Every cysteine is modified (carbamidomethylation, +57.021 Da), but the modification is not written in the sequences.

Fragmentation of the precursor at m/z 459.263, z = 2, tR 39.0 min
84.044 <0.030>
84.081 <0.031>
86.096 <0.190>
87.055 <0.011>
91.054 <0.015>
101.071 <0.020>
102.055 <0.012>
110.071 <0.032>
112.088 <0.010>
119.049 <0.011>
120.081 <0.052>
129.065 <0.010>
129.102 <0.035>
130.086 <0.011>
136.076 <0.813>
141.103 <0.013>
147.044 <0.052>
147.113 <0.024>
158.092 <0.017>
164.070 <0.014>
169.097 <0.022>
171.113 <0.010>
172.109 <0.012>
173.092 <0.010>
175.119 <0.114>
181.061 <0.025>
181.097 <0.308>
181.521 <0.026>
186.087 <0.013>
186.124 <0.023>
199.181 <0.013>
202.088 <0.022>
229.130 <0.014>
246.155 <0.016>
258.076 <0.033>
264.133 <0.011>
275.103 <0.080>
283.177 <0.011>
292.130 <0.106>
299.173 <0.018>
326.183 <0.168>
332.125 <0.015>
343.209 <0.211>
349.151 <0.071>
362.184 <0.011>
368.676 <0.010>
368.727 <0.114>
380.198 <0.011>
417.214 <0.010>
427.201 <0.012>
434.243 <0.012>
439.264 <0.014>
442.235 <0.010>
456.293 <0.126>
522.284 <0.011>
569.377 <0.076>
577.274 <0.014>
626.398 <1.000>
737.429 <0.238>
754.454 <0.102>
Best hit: YQGLLPAR - very high, 99%
Mods: none
Chemical formula: C42H68N12O11
Matched intensity: 78%
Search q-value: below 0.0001
From protein: SPOC domain-containing protein (TGME49_224720, S8G5M4)
Location: 552-559
Residues the ladder does not order: none
Marked peaks: 84.044 is immonium Q-NH3, 86.096 is immonium L/I, 101.071 is immonium Q, 112.088 is immonium R-NH3, 136.076 is immonium Y, 141.103 is int. PA-CO, 158.092 is y1-NH3, 169.097 is int. PA, 171.113 is int. GL, 175.119 is y1, 186.087 is int. QG, 229.130 is y2-NH3, 246.155 is y2, 264.133 is a2, 275.103 is b2-NH3, 292.130 is b2, 299.173 is int. QGL, 326.183 is y3-NH3, 332.125 is b3-NH3, 343.209 is y3, 349.151 is b3, 439.264 is y4-NH3, 456.293 is y4, 569.377 is y5, 626.398 is y6, 737.429 is y7-NH3, 754.454 is y7

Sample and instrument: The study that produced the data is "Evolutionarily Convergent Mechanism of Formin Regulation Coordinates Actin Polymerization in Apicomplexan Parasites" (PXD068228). Origin (species): Toxoplasma gondii ME49. Recorded for this sample: strain: ME49; extract: in-gel tryptic digest. Cleavage enzyme: trypsin. Acquisition instrument: Orbitrap Eclipse.